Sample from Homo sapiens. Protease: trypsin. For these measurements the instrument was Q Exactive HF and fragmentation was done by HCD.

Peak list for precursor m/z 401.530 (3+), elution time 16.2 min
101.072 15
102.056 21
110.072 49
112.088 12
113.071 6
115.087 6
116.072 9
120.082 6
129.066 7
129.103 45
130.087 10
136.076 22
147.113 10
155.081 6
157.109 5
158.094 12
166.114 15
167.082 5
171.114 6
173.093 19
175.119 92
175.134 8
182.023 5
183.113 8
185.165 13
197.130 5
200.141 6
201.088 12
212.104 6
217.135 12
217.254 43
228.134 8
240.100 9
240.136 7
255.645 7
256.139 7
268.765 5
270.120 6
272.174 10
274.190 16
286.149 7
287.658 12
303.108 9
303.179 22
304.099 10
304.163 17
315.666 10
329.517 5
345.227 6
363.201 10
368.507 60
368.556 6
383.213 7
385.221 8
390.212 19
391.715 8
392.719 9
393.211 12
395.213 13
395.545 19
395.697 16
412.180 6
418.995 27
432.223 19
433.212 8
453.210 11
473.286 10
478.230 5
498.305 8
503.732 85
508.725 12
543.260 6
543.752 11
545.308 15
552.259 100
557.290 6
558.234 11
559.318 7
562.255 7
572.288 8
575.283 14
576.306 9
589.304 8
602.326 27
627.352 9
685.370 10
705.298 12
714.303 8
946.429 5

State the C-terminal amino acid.
Arginine [R].

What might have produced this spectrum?
VPTDREDSQR [99%]

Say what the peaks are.
101.072 [Imm-Q] | 102.056 [Imm-E] | 112.088 [Imm-R-NH3] | 157.109 [y1-H2O+] | 158.094 [y1-NH3+] | 175.119 [y1+] | 197.130 [b2+] | 286.149 [y2-NH3+] | 303.179 [y2+] | 368.507 [y9+++] | 390.212 [y3+] | 395.697 [y6++] | 453.210 [y7++] | 503.732 [y8++] | 543.260 [y9-H2O++] | 543.752 [y9-NH3++] | 552.259 [y9++]
Likely co-fragmented peptide: KAGQELR (2+, m/z 401.23): 200.141 [b2+] | 385.221 [b4+] | 545.308 [y4+] | 602.326 [y5+] | 627.352 [b6+]